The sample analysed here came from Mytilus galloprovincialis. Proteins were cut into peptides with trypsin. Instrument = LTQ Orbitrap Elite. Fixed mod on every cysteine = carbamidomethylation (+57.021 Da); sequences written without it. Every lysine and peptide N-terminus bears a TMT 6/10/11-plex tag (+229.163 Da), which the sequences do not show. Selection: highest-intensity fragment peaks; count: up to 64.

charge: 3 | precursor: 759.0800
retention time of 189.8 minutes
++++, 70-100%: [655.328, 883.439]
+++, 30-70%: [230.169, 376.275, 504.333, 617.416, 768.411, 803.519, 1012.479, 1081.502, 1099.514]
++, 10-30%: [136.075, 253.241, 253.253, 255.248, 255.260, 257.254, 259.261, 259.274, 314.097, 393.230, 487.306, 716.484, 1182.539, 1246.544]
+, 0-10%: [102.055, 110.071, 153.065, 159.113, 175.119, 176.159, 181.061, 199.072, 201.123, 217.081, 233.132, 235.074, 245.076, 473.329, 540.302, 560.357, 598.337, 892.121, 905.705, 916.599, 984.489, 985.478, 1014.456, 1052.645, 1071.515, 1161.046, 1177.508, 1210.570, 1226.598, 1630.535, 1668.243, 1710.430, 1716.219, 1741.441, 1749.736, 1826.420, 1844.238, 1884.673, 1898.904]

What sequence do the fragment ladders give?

The precursor sits at m/z 759.0800 with charge 3+, so the neutral mass is 2274.218 Da.

The y series goes from the C-terminus, and its starting value is water plus a proton (19.018):
y1 376.275: +357.257 = K(+229.16)
y2 504.333: +128.058 = Q
y3 617.416: +113.083 = L/I
y4 716.484: +99.068 = V
y5 803.519: +87.035 = S
y6 916.599: +113.080 = L/I
What remains between the final y ion and the whole peptide (MH+)? 1358.63 = an unresolved gap

The b ladder begins at 1.007 (a proton) and is read from the N-terminus:
b1 393.230: +392.223 = Y with the terminal +229.16
b2 540.302: +147.072 = F
b3 655.328: +115.026 = D
b4 768.411: +113.083 = L/I
b5 883.439: +115.028 = D
b6 1012.479: +129.040 = E
b7 1099.514: +87.035 = S
b8 1246.544: +147.030 = M(+15.99)

From b 1246.544, y 916.599 and the neutral mass: 113.09 = L/I

This spectrum was matched to YFDLDESM[Oxidation]LLSVIQK, which has a computed mass of 2274.222 Da. The masses do not tell L from I, so that choice is not read from the ladders.

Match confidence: 0.99
Labelled peaks:
883.439	b5
655.328	b3
504.333	y2
1012.479	b6
1081.502	b7-H2O
768.411	b4
617.416	y3
1099.514	b7
376.275	y1
230.169	cleaved tag
803.519	y5
1246.544	b8
716.484	y4
487.306	y2-NH3
136.075	immonium Y
393.230	b1
540.302	b2
102.055	immonium E
245.076	internal DE
916.599	y6
1071.515	a7
235.074	internal SM[Oxidation]
199.072	internal ES-H2O
984.489	a6
201.123	internal LS
217.081	internal ES